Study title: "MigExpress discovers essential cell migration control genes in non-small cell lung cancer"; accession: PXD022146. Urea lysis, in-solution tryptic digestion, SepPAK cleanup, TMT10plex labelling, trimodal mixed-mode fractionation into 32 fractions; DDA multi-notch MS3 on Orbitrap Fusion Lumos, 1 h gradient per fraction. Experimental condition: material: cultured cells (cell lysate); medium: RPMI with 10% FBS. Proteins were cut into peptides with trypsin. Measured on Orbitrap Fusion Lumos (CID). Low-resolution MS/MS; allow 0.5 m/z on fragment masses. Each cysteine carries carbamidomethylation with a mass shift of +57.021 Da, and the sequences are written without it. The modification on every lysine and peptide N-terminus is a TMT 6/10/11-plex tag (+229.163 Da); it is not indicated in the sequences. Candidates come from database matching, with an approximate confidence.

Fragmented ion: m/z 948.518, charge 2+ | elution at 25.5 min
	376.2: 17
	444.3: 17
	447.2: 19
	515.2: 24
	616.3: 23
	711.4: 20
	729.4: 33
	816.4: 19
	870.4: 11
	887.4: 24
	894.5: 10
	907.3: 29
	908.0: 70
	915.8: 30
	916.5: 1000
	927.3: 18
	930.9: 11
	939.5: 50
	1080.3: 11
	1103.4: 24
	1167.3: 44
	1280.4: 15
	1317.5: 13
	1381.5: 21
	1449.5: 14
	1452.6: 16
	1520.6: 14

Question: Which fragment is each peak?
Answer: y1 +K 376.2 | y2 +A 447.2 | y8 1167.3 | y10 +TL 1381.5 | b3 +TLA 515.2 | b4 +T 616.3 | b5 +L 729.4 | b6 +S 816.4 | b11 1449.5 | b12 +A 1520.6 | b5-H2O 711.4 | precursor-H2O++ 939.5

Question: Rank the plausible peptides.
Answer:
#1 TLATLSENNM[+15.9949]EAK (secure, 99%)

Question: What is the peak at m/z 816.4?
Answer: Assignment for m/z 816.4: b6, i.e. the first 6 residues (TLATLS), charge 1+.

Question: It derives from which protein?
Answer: Large ribosomal subunit protein mL46 (MRPL46, Q9H2W6), residues 191 to 203.